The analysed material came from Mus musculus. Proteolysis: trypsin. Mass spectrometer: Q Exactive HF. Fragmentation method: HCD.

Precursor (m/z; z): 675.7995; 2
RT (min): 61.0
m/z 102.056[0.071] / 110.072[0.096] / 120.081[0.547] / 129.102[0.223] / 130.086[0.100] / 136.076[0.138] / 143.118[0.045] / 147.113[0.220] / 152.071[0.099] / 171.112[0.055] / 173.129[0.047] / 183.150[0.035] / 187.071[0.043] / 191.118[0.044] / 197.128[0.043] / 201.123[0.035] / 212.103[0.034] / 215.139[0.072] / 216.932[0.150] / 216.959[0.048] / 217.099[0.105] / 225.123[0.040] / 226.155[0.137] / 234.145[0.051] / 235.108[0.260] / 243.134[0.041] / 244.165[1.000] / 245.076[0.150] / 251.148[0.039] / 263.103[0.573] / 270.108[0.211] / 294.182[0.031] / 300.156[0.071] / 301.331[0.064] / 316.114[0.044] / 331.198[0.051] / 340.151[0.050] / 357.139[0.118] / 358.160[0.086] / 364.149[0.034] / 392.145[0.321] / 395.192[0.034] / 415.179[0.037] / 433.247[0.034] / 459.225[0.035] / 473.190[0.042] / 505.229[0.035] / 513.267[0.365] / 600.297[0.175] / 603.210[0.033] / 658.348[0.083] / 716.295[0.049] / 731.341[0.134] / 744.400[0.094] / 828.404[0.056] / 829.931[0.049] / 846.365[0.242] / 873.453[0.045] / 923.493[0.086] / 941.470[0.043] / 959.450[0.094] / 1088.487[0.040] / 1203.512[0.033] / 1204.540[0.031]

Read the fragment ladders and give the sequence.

Given a precursor m/z of 675.7995 and a charge of 2+, the neutral mass equals 1349.584 Da.

y series (read from the C-terminus; start 19.018, water plus a proton):
y1 147.113: +128.095 = K
y2 244.165: +97.052 = P
y? 513.267: +269.102 = a stretch of undetermined residues
y? 600.297: +87.030 = S
y? 731.341: +131.044 = M
y? 846.365: +115.024 = D
y? 959.450: +113.085 = L/I
y? 1088.487: +129.037 = E
y? 1203.512: +115.025 = D
Delta mass, final y ion to intact peptide (MH+): 147.08 = F

b series, N-terminal residue first, counted from a proton (1.007):
b2 263.103: +262.096 = a gap consistent with D + F, or M + M
b3 392.145: +129.042 = E
b4 505.229: +113.084 = L/I

Result: FDELDMS(269.102 Da)PK, incomplete where a mass is shown. Leu and Ile weigh the same, so both are written L.

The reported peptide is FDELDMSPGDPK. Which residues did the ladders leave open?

PGD accounts for the 269.102 gap (calc. 269.101).
The whole peptide comes to 1349.581 Da, against 1349.584 measured.

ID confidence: very strong
Assignments: 102.06 = immonium E, 120.08 = immonium F, 129.10 = y1-H2O, 130.09 = y1-NH3, 147.11 = y1, 215.14 = internal-EL-CO, 225.12 = internal-EL-H2O, 226.16 = y2-H2O, 235.11 = a2, 243.13 = internal-EL, 244.17 = y2, 245.08 = internal-DE, 263.10 = b2, 270.11 = internal-PGD, 340.15 = internal-DEL-H2O, 357.14 = internal-SPGD, 358.16 = internal-DEL, 364.15 = a3, 392.15 = b3, 473.19 = internal-DELD, 505.23 = b4, 513.27 = y5, 600.30 = y6, 731.34 = y7, 846.37 = y8, 959.45 = y9, 1088.49 = y10, 1203.51 = y11